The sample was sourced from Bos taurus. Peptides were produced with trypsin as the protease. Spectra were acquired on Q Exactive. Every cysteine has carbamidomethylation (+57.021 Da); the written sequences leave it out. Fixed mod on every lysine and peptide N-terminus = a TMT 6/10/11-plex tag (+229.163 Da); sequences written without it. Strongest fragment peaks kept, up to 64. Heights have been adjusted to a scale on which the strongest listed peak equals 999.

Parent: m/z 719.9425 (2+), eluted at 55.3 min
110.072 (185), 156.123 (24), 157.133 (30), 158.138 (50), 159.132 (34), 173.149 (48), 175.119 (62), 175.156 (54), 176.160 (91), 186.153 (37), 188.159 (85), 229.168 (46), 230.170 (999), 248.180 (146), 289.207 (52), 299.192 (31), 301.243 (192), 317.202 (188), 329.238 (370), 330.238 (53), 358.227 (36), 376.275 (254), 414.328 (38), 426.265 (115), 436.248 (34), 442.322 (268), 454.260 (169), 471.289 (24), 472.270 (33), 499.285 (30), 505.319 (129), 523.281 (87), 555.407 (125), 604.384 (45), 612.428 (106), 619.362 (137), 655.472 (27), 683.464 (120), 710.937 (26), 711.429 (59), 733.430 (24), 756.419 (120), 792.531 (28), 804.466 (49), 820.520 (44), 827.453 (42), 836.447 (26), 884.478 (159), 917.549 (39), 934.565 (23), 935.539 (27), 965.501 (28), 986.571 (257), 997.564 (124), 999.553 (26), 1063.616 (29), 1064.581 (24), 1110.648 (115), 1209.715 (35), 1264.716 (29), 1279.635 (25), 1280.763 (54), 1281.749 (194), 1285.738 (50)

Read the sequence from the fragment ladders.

From precursor m/z 719.9425 and charge 2+, the neutral mass comes to 1437.870 Da.

y ions: C-terminus first, starting mass water plus a proton (19.018):
y1 376.275: +357.257 = K(+229.16)
y2 505.319: +129.044 = E
y3 619.362: +114.043 = N
y4 756.419: +137.057 = H
y5 827.453: +71.034 = A
y6 884.478: +57.025 = G
y7 997.564: +113.086 = L/I
y8 1110.648: +113.084 = L/I
From the last y ion to the intact peptide (MH+): 328.23 = V with the terminal +229.16

Take a proton (1.007) as the start and read the b series from the N-terminus:
b1 329.238: +328.231 = V with the terminal +229.16
b2 442.322: +113.084 = L/I
b3 555.407: +113.085 = L/I
b4 612.428: +57.021 = G
b5 683.464: +71.036 = A
b6 820.520: +137.056 = H
b7 934.565: +114.045 = N
b8 1063.616: +129.051 = E
Difference between MH+ less water and the last b ion: 357.25 = K(+229.16)

Matched to VILGAHNEK, 1437.871 Da calc. These steps cannot tell L from I.

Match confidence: 99%
Fragment annotation: 110.072 is H immonium; 230.170 is cleaved tag; 301.243 is a1; 329.238 is b1; 376.275 is y1; 414.328 is a2; 442.322 is b2; 499.285 is y7^2; 505.319 is y2; 555.407 is b3; 612.428 is b4; 619.362 is y3; 655.472 is a5; 683.464 is b5; 710.937 is prec-H2O^2; 711.429 is prec-NH3^2; 756.419 is y4; 792.531 is a6; 820.520 is b6; 827.453 is y5; 884.478 is y6; 934.565 is b7; 997.564 is y7; 1063.616 is b8; 1110.648 is y8